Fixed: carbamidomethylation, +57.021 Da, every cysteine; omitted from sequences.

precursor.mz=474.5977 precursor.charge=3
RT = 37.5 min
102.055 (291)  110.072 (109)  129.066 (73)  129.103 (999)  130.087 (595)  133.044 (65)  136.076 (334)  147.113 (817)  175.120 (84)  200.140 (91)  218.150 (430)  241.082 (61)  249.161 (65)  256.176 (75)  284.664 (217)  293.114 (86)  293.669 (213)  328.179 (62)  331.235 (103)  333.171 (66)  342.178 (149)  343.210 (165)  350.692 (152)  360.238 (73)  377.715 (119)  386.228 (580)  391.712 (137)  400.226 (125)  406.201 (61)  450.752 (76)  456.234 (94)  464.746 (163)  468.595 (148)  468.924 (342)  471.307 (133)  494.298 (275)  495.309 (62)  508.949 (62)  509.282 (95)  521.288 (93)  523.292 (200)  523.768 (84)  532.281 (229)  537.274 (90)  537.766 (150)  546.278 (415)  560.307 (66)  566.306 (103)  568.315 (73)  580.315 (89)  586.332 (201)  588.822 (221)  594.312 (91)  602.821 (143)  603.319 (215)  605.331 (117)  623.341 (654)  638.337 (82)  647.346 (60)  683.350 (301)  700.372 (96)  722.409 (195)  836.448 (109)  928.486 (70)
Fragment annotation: y1 = 147.11; y2 = 218.15; y3 = 331.24; y4 = 494.30; y5 = 623.34; y6 = 722.41; y7 = 836.45; b2 = 256.18; b3 = 343.21; b4 = 471.31; b5 = 586.33; b5²⁺ = 293.67; b6 = 700.37; b6²⁺ = 350.69; b7²⁺ = 400.23; b8 = 928.49; b8²⁺ = 464.75; b9²⁺ = 546.28; b10²⁺ = 602.82; b11²⁺ = 638.34; y1-H2O = 129.10; y1-NH3 = 130.09; y2-H2O = 200.14; y5-H2O = 605.33; b5-H2O²⁺ = 284.66; b6-NH3 = 683.35; b6-NH3²⁺ = 342.18; b7-NH3²⁺ = 391.71; b8-NH3²⁺ = 456.23; b9-H2O²⁺ = 537.27; b9-NH3²⁺ = 537.77; b10-NH3²⁺ = 594.31; parent-H2O³⁺ = 468.60; parent-NH3³⁺ = 468.92; internal-EY = 293.11; internal-EYL = 406.20; imm. E = 102.06; imm. Y = 136.08
First choice: RVSKDNVEYLAK (confident)
Elemental formula: C62H104N18O20
Precursor error: +2.7 ppm
Explained intensity: 74%
Observed mass: 1420.771 Da

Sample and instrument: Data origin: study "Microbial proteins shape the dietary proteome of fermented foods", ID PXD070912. Sample details: material: tempeh; extract: SDS lysate, S-Trap tryptic peptides. Digestion of the proteins employed trypsin. Recorded with HCD fragmentation (instrument: Orbitrap Exploris 480).